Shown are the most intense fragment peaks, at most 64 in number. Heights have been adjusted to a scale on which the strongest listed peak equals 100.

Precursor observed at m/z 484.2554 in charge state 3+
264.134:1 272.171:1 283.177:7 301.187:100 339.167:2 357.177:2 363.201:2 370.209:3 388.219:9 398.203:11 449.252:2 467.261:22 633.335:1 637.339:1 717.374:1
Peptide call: FRVTETGDEVVAK (60%); else another sequence or form (40%)
Precursor neutral mass: 1449.744 Da
Peak annotations:
* 633.34 = b5+
* 717.37 = y7+

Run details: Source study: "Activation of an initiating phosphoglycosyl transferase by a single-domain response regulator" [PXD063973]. Organism: Myxococcus xanthus DK 1622. The sample: strain: DK1622 background; material: cells. Proteins were digested with trypsin. Instrument: Orbitrap Exploris 480, HCD.